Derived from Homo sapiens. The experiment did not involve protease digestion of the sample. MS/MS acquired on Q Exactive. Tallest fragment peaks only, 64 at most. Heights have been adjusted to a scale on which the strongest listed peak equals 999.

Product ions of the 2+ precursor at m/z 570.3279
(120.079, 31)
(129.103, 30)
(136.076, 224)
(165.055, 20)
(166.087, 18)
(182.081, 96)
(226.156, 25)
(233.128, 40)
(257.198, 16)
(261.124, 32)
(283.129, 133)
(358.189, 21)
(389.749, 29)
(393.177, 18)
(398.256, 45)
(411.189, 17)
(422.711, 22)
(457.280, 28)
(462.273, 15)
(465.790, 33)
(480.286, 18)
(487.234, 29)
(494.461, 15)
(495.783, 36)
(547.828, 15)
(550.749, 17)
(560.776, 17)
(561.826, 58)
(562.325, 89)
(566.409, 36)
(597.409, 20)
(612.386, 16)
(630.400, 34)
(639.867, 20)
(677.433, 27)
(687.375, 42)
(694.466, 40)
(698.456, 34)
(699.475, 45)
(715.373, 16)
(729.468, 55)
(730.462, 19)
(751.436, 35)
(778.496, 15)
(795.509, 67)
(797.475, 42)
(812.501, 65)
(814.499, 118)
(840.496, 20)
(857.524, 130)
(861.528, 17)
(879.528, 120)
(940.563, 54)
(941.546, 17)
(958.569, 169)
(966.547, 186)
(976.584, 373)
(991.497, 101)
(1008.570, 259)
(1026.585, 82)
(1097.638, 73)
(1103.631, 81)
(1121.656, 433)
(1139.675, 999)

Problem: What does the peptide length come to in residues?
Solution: Residue count: 9.

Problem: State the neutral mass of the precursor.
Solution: The value is 1138.641 Da, the product of (m/z − 1.00728) and 2.

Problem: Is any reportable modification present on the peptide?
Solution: The answer is no.

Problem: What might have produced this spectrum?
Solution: YPKKLVQTY
Confidence: confident, 99%
Also possible: nothing close

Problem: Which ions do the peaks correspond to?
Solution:
Y immonium	136.076
y1	182.081
a2	233.128
b2	261.124
y2	283.129
y3-18	393.177
y3	411.189
y8-17^2+	480.286
b5-18	612.386
b5	630.400
internal PKKLVQ	694.466
b6	729.468
y6	751.436
b7-17	840.496
b7	857.524
y7-18	861.528
y7	879.528
b8-18	940.563
b8-17	941.546
b8	958.569
y8	976.584

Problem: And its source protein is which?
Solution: Tubulin gamma-2 chain (TUBG2, Q9NRH3), residues 161 to 169 (shared; other genes: 1).

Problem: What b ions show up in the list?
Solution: b2, b5, b6, b7 and b8.

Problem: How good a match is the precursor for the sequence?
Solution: The calculated m/z equals 570.3266; accordingly, the error equals +2.3 ppm.

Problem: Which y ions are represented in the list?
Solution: y1, y2, y3, y6, y7 and y8.